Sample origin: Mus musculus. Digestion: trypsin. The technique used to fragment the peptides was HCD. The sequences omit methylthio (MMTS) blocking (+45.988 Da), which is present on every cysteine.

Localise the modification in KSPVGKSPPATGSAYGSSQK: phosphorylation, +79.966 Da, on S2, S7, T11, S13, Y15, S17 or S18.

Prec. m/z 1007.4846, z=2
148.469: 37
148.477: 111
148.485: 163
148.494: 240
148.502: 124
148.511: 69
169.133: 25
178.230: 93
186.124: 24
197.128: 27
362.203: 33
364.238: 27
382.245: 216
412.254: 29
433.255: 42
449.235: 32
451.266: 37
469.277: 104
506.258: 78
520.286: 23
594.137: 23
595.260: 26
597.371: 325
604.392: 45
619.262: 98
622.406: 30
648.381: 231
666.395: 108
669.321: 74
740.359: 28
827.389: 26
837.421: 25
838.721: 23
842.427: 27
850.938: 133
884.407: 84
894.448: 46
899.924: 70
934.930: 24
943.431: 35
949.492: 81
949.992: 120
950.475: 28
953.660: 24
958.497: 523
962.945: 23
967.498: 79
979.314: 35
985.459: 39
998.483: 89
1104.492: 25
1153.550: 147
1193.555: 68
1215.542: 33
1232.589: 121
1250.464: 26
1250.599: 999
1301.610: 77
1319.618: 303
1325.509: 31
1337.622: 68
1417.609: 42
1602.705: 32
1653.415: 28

The ion evidence from y10 at 985.459, y12 at 1153.550 and y13 at 1250.599 matches a modified S7 and not a modification on T11. When tested against b5 at 469.277, b6 at 597.371 and y18^2 at 899.924, the placement at S7 holds and the placement at S2 does not. The ion evidence from y9 at 884.407, y12 at 1153.550 and y13 at 1250.599 matches a modified S7 and not a modification on S13. The position is S7, as in KSPVGKS(ph)PPATGSAYGSSQK.

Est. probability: 99%
Labelled peaks: 1250.60 is y13, 958.50 is precursor-H3PO4^2, 597.37 is b6, 1319.62 is y14-H3PO4, 382.25 is internal PVGK, 1153.55 is y12, 850.94 is y18-H3PO4^2, 1232.59 is y13-H2O, 666.40 is b7-H3PO4, 469.28 is b5, 998.48 is precursor-H2O^2, 884.41 is y9, 506.26 is y5, 669.32 is y6, 899.92 is y18^2, 894.45 is y19-H3PO4^2, 1417.61 is y14, 985.46 is y10, 451.27 is b5-H2O, 943.43 is y19^2, 362.20 is y3, 1602.71 is y16, 449.24 is y4, 412.25 is b4, 740.36 is y7, 197.13 is internal PV, 827.39 is y8, 169.13 is internal PV-CO, 934.93 is y19-NH3^2, 186.12 is internal GK